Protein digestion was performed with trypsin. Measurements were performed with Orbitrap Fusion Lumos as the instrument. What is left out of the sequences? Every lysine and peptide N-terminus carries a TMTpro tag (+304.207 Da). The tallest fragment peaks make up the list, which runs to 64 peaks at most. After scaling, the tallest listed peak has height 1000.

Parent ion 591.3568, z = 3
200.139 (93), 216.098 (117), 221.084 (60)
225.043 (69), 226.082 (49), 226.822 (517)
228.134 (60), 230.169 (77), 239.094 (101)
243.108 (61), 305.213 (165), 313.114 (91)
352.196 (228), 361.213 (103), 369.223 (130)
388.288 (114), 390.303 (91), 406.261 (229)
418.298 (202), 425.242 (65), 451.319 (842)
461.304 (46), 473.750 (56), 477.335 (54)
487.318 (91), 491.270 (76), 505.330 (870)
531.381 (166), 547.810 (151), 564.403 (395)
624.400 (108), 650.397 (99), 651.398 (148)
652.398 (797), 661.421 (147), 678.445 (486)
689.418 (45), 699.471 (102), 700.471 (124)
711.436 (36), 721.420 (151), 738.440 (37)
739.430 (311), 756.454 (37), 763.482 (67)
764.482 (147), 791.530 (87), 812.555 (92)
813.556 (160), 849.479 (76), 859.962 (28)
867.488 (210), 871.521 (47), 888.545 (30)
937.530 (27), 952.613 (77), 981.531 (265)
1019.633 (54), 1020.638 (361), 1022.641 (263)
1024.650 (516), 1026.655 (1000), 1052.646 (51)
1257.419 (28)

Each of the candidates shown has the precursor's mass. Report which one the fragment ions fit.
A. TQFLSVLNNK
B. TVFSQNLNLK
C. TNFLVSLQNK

B, that is, TVFSQNLNLK. The b and y ion matches total 2 for A, 10 for B and 2 for C.

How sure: 0.99
Fragment annotation: 200.14 (internal NL-CO); 216.10 (internal SQ); 228.13 (internal NL); 243.11 (internal QN); 305.21 (tag ion); 406.26 (b1); 451.32 (y1); 477.34 (a2); 487.32 (b2-H2O); 505.33 (b2); 564.40 (y2); 624.40 (a3); 652.40 (b3); 661.42 (y3-NH3); 678.45 (y3); 711.44 (a4); 721.42 (b4-H2O); 739.43 (b4); 791.53 (y4); 849.48 (b5-H2O); 867.49 (b5); 888.55 (y5-NH3); 981.53 (b6)
Probable co-eluting peptide: ILPALPPR (2+), giving 369.22 (y3); 531.38 (b2); 650.40 (y6); 699.47 (b4); 763.48 (y7); 812.56 (b5)